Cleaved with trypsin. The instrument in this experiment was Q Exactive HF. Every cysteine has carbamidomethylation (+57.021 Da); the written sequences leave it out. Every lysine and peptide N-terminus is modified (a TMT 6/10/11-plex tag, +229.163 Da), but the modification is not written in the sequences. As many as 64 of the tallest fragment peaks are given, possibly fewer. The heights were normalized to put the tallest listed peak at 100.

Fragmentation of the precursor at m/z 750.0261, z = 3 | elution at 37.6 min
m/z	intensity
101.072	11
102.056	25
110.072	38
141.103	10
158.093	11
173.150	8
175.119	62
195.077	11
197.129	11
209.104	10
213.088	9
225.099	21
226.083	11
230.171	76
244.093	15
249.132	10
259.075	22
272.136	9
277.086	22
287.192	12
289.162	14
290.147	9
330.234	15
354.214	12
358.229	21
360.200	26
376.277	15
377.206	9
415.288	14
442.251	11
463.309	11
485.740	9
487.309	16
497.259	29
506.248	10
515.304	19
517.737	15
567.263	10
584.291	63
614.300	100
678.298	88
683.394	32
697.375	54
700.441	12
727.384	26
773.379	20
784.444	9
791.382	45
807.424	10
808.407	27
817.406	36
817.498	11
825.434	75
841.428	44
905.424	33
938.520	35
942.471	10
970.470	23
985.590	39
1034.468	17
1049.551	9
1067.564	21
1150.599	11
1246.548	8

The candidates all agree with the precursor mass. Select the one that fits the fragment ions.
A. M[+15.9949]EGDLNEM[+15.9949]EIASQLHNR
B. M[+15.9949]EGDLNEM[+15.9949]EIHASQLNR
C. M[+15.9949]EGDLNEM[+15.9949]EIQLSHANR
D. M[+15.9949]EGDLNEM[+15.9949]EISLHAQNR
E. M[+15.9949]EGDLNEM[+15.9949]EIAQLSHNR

C fits best. Matched b and y fragment ions: 11 for A, 11 for B, 16 for C, 11 for D and 11 for E.

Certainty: 99%
Fragment assignments: 614.30 (b4-CH4SO), 678.30 (b4), 230.17 (intact tag), 825.43 (y7), 584.29 (y5), 175.12 (y1), 697.38 (y6), 791.38 (b5), 841.43 (b6-CH4SO), 110.07 (immonium H), 938.52 (y8), 905.42 (b6), 497.26 (y4), 808.41 (y7-NH3), 360.20 (y3), 727.38 (b5-CH4SO), 102.06 (immonium E), 970.47 (b7-CH4SO), 259.08 (int(EM[+15.9949]-H2O)), 277.09 (int(EM[+15.9949])), 1067.56 (y9), 225.10 (int(SH)), 773.38 (b5-H2O), 1034.47 (b7), 244.09 (int(NE)), 289.16 (y2), 158.09 (y1-NH3), 442.25 (b2-CH4SO), 1150.60 (y10-CH4SO), 226.08 (int(NE-H2O)), 101.07 (immonium Q), 249.13 (y4++), 807.42 (y7-H2O), 506.25 (b2), 567.26 (y5-NH3), 209.10 (int(HA)), 1049.55 (y9-H2O), 272.14 (y2-NH3), 377.21 (b1), 1246.55 (b9-CH4SO)